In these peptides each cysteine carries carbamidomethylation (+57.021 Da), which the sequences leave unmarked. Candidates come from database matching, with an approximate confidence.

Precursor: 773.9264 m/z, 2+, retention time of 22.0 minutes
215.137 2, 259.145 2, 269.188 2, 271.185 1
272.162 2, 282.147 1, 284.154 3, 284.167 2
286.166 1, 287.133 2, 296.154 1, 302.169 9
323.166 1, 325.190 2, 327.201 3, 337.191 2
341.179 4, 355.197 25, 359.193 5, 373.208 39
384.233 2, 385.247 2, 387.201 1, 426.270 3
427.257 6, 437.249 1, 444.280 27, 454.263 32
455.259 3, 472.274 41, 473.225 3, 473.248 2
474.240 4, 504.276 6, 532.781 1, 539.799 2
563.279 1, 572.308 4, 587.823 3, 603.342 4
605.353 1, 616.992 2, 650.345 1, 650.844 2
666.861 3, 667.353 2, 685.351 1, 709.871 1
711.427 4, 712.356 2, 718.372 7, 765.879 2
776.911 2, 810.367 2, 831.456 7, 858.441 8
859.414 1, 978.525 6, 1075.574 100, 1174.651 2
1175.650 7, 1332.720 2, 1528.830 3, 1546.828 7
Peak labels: y5 at 504.28; y6 at 603.34; y7 at 718.37; y8 at 831.46; y9 at 978.53; y10 at 1075.57; y11 at 1174.65; y11++ at 587.82; y13 at 1332.72; y13++ at 666.86; b2 at 215.14; b3 at 302.17; b4 at 373.21; b5 at 472.27; b4-H2O at 355.20; b5-H2O at 454.26; a5 at 444.28; internal LSA at 272.16; internal SAQ at 287.13; internal PFLDV at 572.31
Leading candidate: TLSAVPFLDVSAQAK, 99%
Chemical formula: C70H115N17O22; Precursor error: -1.3 ppm; Bond coverage: 9 of 14; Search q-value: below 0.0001; Protein: O-antigen ligase-related domain-containing protein (Amuc_0168, B2ULW8); Residues: 312-326; Organism: Akkermansia muciniphila; Observed mass: 1545.838 Da; Order not fixed by the main ion series: T1-L2, S11-K15

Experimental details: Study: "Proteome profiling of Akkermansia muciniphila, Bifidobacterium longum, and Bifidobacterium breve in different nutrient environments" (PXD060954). Organism: Akkermansia muciniphila ATCC BAA-835. Sample details: strain: ATCC BAA-835; treatment: monoculture; medium: BHI base medium; material: cell pellet; time: 24 h. The proteins underwent trypsin digestion. Instrument for these spectra: timsTOF Pro.